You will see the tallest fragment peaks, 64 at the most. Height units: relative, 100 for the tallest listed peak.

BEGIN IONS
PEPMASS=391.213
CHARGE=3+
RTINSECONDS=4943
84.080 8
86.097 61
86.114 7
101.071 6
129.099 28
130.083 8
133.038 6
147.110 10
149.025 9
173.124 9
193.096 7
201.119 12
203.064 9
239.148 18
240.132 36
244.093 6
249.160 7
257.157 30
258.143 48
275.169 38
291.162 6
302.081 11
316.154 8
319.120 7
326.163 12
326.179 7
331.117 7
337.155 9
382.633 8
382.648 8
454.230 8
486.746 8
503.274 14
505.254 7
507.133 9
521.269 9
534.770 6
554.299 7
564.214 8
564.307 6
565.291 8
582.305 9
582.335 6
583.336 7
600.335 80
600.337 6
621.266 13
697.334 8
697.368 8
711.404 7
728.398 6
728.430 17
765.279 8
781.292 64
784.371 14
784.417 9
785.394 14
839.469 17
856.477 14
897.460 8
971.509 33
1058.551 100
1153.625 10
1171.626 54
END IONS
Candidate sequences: {"LSDQKPLDQK": "50%", "LSDQKPIDQK": "50%"}
Precursor neutral mass: 1170.617 Da
Assignments (first sequence): 147.110 y1 +K, 275.169 y2 +Q, 503.274 y4 +LD, 600.335 y5 +P, 728.430 y6 +K, 856.477 y7 +Q, 971.509 y8 +D, 1058.551 y9 +S, 201.119 b2 +LS, 316.154 b3 +D, 897.460 b8, 130.083 y1-NH3, 257.157 y2-H2O, 258.143 y2-NH3, 582.335 y5-H2O, 711.404 y6-NH3, 839.469 y7-NH3, 521.269 y9-NH3++, 554.299 b5-H2O, 326.179 b6-H2O++, 173.124 a2, 1171.626 precursor, 203.064 SD internal, 84.080 K-NH3 immonium, 86.097 L/I immonium, 101.071 Q immonium

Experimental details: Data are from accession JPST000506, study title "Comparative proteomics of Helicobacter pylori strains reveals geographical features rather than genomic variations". Sample details: organism: Helicobacter pylori. Protease for the digest: trypsin.